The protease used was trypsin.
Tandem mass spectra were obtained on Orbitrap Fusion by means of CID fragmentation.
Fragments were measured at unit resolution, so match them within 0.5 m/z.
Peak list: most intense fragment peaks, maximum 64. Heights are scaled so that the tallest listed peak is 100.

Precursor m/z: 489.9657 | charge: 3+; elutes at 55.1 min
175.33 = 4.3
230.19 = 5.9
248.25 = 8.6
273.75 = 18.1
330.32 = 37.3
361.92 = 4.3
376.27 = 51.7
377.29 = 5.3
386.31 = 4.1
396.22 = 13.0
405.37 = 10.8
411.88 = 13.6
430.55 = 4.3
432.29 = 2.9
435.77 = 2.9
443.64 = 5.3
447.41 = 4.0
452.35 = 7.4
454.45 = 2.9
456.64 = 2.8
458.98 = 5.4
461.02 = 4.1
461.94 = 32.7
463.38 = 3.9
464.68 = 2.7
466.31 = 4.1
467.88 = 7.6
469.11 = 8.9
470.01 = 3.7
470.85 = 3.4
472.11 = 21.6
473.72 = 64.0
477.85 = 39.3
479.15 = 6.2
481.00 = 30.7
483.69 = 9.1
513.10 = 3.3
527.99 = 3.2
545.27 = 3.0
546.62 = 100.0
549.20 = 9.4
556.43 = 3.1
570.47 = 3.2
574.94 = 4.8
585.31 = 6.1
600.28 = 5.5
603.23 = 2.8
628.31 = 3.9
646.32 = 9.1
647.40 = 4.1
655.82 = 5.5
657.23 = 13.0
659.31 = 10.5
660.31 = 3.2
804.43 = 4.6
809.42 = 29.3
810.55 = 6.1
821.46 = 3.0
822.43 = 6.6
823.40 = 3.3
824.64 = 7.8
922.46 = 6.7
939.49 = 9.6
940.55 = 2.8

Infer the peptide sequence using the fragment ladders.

In neutral form, the 3+ precursor at m/z 489.9657 has a mass of 1466.875 Da.

y ions read from the C-terminal end; the starting point is water plus a proton (19.018):
y1 376.27: +357.25 = K(+229.16)
y3 659.31: +283.04 = perhaps P + W (order unknown)
y4 822.43: +163.12 = Y
Mass difference, last y ion to MH+: 645.45 = an unread stretch

b series (read from the N-terminus; start 1.007, a proton):
b(n) 545.27: +544.26 = perhaps E + W, after taking off the terminal +229.16 (order unknown)
b(n) 646.32: +101.05 = T
b(n) 809.42: +163.10 = Y
b(n) 922.46: +113.04 = L/I
From the last b ion to the whole peptide (MH+ - H2O): 527.41 = an unread stretch

Given the precursor mass, the b ion at 922.46 and the y ion at 376.27 break bonds that are 170.16 apart: perhaps A + V, or G + L/I (order unknown)

Combined: <gap 544.26>TYL<gap 170.16>K(tmt). These steps give only the mass of each gap. I and L are not distinguished.

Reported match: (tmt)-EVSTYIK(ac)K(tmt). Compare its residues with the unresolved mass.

544.26 = (tmt)-EVS (calculated 544.306)
170.16 = K(ac) (calculated 170.106)
Peptide mass: 1466.875 Da (calculated).

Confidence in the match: probable
Peak assignments: 273.75 -> y2++ | 330.32 -> y3++ | 376.27 -> y1+ | 377.29 -> y1+ 13C | 396.22 -> b5-H2O++ | 405.37 -> b5++ | 411.88 -> y4++ | 461.94 -> b6++ | 545.27 -> b3+ | 546.62 -> b7++ | 628.31 -> b4-H2O+ | 646.32 -> b4+ | 647.40 -> b4+ 13C | 659.31 -> y3+ | 660.31 -> y3+ 13C | 809.42 -> b5+ | 810.55 -> b5+ 13C | 822.43 -> y4+ | 823.40 -> y4+ 13C | 922.46 -> b6+